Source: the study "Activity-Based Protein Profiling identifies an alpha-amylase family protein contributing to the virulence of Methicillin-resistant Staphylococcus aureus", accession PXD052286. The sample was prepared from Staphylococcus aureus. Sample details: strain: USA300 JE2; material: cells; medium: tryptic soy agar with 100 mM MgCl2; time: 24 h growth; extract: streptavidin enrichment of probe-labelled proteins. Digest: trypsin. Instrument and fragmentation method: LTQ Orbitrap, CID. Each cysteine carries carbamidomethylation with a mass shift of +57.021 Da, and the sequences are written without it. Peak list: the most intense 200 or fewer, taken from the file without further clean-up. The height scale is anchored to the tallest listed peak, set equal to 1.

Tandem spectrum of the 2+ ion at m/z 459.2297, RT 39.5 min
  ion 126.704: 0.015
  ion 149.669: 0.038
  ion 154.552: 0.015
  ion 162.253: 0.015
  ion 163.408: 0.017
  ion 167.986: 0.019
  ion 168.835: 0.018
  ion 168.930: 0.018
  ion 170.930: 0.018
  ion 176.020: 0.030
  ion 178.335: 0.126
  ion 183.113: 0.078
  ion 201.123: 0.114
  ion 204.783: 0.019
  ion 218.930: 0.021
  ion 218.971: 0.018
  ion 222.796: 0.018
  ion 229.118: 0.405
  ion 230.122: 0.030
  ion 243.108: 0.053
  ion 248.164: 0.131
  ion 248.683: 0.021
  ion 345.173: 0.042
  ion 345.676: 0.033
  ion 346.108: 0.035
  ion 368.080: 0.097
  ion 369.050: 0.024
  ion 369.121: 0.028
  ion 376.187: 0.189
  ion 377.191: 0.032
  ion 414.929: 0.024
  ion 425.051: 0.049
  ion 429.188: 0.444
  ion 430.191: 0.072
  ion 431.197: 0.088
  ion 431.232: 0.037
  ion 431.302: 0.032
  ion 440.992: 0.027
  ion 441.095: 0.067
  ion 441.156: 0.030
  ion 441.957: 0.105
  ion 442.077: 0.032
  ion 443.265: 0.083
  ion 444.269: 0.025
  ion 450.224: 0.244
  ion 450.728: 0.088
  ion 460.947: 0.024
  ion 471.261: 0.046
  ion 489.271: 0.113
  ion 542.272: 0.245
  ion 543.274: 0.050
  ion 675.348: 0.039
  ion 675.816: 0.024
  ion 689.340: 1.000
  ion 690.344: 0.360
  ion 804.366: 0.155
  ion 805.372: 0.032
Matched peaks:
a2 201.123
b2 229.118
b2 13C 230.122
y2 243.108
y5^2 345.173
y5^2 13C 345.676
b3 376.187
b3 13C 377.191
y3 429.188
y3 13C 430.191
precursor-H2O^2 450.224
precursor-H2O^2 13C 450.728
b4-H2O 471.261
b4 489.271
y4 542.272
y4 13C 543.274
b5 675.348
y5 689.340
y5 13C 690.344
y6 804.366
y6 13C 805.372
Best candidate: IDFIWSH
Estimated probability: 98%
Next best: none close
Chemical formula: C45H60N10O11
Intensity explained: 72%
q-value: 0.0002
Taxon: Staphylococcus aureus
Measured neutral mass: 916.445 Da
Stretches of unproven order: S6-H7